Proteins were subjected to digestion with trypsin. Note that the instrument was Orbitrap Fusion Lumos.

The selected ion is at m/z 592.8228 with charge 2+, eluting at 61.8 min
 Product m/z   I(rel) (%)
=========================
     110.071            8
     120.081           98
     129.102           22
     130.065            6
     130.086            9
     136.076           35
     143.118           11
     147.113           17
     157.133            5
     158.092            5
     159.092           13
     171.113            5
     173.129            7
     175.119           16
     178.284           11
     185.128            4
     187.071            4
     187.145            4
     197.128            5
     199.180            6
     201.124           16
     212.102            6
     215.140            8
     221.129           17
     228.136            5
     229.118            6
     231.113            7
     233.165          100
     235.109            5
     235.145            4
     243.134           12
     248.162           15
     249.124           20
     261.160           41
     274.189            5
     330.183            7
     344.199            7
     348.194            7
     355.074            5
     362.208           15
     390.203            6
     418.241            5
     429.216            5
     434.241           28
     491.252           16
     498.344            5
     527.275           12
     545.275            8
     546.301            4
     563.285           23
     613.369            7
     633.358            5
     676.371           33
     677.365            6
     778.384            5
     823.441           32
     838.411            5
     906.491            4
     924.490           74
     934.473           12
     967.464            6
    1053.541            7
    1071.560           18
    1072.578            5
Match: LFTFLEWTK (0.99)
Modifications: none | Formula: C60H85N11O14 | Theoretical neutral mass: 1183.6277 Da | Cleavages seen: 8 of 8 | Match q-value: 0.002 | Neutral mass: 1183.631 Da | Order not fixed by the main ion series: none
Peak annotations: 147.113 (y1+), 248.162 (y2+), 434.241 (y3+), 563.285 (y4+), 676.371 (y5+), 823.441 (y6+), 924.490 (y7+), 1071.560 (y8+), 261.160 (b2+), 362.208 (b3+), 129.102 (y1-H2O+), 130.086 (y1-NH3+), 545.275 (y4-H2O+), 1053.541 (y8-H2O+), 527.275 (y8-H2O++), 344.199 (b3-H2O+), 233.165 (a2+), 215.140 (int. LE-CO), 221.129 (int. FT-CO), 231.113 (int. FT-H2O), 243.134 (int. LE), 249.124 (int. FT), 390.203 (int. FLE), 429.216 (int. LEW), 491.252 (int. TFLE), 120.081 (F immonium), 159.092 (W immonium)